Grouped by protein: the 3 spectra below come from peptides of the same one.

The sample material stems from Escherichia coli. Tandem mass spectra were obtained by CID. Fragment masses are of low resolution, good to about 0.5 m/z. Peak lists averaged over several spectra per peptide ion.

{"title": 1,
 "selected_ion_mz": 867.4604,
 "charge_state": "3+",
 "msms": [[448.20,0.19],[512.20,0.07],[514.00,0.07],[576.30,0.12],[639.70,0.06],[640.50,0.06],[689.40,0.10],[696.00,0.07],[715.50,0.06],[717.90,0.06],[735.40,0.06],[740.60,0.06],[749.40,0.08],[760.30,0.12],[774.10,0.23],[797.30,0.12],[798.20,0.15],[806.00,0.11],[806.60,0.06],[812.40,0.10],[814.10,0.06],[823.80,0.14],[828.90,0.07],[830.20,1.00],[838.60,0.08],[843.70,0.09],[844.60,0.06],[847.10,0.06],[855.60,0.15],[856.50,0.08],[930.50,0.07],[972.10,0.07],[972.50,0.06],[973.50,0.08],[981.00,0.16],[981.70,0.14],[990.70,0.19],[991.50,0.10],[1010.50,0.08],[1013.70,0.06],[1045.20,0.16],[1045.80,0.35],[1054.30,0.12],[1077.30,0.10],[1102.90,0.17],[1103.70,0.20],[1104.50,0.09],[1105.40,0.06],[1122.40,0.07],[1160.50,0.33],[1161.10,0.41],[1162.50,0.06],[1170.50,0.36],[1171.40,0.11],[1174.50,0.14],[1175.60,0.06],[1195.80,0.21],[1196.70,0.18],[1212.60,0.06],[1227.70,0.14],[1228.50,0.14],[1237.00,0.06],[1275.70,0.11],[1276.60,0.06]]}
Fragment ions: y4 448.20, y5 576.30, y6 689.40, y7 760.30, y9 990.70, y10 1103.70, y11 1174.50, y12 1275.70, y16(2+) 838.60, y18(2+) 930.50, y19(2+) 981.00, y20(2+) 1045.20, y21(2+) 1102.90, y22(2+) 1160.50, y23(2+) 1195.80, b5 512.20, b6 640.50, b8 812.40, b12 1212.60, b15(2+) 749.40, b16(2+) 806.00, b21(2+) 1077.30, b23(2+) 1170.50, b24(2+) 1227.70, y9-NH3 973.50, b23-H2O(2+) 1161.10, y15(2+) or y22(3+) 774.10, y10+i 1104.50, y11+i 1175.60, y12+i 1276.60
Top hit: LPADDKTAIESALTALETALKGEDK
Estimated probability: 0.99
Other candidates: none close

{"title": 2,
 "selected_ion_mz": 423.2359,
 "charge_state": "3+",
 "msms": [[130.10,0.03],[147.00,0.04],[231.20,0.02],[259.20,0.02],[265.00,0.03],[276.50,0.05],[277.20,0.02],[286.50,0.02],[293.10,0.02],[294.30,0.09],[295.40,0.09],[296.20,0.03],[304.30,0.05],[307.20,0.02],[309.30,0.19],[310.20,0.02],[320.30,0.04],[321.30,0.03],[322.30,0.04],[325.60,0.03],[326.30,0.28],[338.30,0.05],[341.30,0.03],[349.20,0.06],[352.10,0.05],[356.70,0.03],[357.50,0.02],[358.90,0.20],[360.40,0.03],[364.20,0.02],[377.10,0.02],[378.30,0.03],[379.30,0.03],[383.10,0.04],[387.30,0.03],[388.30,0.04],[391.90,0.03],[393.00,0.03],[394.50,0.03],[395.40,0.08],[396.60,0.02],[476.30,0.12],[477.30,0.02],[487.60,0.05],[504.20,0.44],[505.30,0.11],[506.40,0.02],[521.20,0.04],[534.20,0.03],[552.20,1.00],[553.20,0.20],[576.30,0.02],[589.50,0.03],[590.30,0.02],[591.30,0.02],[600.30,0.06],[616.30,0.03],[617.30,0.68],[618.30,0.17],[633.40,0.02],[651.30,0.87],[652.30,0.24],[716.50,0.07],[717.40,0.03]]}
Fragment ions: y1 147.00, y2 294.30, y4 552.20, y5 651.30, y5(2+) 326.30, y8(2+) 521.20, b4 504.20, b5 617.30, b5(2+) 309.30, b6(2+) 358.90, y4-H2O 534.20, a4 476.30, b4+i 505.30, y4+i 553.20, b5+i 618.30, y5+i 652.30
Top hit: LINYLVEEFK
Estimated probability: 0.99
Other candidates: none close

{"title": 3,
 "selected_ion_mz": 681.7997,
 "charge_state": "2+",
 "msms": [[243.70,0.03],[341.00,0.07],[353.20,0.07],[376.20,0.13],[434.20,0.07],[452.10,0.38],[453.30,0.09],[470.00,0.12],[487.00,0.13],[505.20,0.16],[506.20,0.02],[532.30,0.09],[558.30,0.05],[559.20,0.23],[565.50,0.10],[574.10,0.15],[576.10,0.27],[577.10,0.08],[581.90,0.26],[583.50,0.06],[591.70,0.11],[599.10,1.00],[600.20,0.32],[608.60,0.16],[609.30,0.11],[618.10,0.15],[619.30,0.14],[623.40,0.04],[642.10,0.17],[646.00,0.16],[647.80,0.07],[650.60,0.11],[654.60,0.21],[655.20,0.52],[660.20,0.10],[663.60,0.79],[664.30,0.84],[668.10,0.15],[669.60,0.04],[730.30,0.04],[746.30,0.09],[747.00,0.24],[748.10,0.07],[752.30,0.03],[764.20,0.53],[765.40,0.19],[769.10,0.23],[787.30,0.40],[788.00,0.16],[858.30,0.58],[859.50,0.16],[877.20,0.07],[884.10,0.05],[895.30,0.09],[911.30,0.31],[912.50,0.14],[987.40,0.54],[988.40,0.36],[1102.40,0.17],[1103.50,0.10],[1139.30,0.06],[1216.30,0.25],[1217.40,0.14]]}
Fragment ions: y4 505.20, y5 576.10, y7 764.20, y8 911.30, b3 353.20, b4 452.10, b5 599.10, b7 787.30, b8 858.30, b9 987.40, b10 1102.40, b11 1216.30, y4-H2O 487.00, y5-NH3 559.20, y6-NH3 660.20, b4-H2O 434.20, b4+i 453.30, y4+i 506.20, y5+i 577.10, b5+i 600.20, b9+i 988.40, b10+i 1103.50, b11+i 1217.40
Top hit: HSQVFSTAEDNQ
Estimated probability: 0.99
Other candidates: none close

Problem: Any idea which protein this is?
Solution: Chaperone protein DnaK (dnaK, P0A6Y8).

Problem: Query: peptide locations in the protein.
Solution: LINYLVEEFK (236-245), HSQVFSTAEDNQ (422-433), LPADDKTAIESALTALETALKGEDK (557-581).

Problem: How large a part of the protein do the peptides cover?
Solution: They cover 7% of the protein, 47 of its 638 residues.